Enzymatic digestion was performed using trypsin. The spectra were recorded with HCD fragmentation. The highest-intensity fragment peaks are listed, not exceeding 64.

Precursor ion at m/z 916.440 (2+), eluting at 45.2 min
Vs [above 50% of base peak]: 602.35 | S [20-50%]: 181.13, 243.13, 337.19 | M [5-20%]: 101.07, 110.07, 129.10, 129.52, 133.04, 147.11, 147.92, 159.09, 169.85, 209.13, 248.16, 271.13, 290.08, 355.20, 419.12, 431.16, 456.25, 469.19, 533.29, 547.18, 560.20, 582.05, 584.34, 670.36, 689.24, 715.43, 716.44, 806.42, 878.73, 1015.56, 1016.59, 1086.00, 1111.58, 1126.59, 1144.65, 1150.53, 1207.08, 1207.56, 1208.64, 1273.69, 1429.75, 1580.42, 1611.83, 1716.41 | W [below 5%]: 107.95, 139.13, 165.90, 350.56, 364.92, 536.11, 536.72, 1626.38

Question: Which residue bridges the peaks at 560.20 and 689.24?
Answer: gap=129.04; residue=glutamate (E); residue mass=129.04

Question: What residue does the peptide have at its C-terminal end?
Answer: Residue: lysine (K).

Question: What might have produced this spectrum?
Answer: [Acetyl]-DIC[Carbamidomethyl]EEQVNSLPGSITK, 99%

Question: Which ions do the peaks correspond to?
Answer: immonium Q at 101.07, y1-H2O at 129.10, immonium C(cam) at 133.04, y1 at 147.11, a2 at 243.13, y2 at 248.16, b2 at 271.13, int SLPG at 355.20, int C[Carbamidomethyl]EE at 419.12, b3 at 431.16, int C[Carbamidomethyl]EEQ at 547.18, b4 at 560.20, y6-H2O at 584.34, y6 at 602.35, b5 at 689.24, y7 at 715.43

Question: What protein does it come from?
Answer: Complement C3 (C3, P01024), residues 1156 to 1171.

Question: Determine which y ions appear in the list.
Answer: y1, y2, y6 and y7.